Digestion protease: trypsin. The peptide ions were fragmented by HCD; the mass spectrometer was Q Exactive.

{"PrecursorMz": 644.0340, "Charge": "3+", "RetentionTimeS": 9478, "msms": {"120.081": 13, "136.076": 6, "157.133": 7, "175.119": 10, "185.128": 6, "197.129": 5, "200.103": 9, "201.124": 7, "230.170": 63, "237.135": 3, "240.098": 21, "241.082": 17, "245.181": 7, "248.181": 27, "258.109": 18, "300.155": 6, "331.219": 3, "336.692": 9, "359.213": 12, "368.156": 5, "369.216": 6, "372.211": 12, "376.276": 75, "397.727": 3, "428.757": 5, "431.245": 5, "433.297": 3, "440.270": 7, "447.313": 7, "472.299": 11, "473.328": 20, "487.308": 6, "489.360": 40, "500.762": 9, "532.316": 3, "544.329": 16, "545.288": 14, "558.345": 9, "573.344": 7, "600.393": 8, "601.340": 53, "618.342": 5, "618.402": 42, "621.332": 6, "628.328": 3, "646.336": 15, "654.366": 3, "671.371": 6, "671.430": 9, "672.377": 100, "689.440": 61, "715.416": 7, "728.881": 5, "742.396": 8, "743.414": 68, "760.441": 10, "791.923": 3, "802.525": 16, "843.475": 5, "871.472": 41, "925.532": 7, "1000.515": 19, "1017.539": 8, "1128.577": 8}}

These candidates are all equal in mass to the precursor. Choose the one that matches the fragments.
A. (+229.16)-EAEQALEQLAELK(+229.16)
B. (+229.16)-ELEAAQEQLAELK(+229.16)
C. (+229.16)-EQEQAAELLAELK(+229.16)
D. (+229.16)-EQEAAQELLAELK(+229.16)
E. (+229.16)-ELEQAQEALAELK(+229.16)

The answer is B, (+229.16)-ELEAAQEQLAELK(+229.16).

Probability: 0.99
Fragment annotation: {"157.133": "int LA-28", "185.128": "int LA", "200.103": "int AQ", "230.170": "whole tag", "240.098": "int QE-18", "245.181": "y2^2", "258.109": "int QE", "331.219": "a1", "359.213": "b1", "376.276": "y1", "472.299": "b2", "489.360": "y2", "573.344": "a3", "600.393": "y3-18", "601.340": "b3", "618.402": "y3", "654.366": "b4-18", "671.430": "y4-18", "672.377": "b4", "689.440": "y4", "715.416": "a5", "743.414": "b5", "802.525": "y5", "843.475": "a6", "871.472": "b6", "1000.515": "b7", "1128.577": "b8"}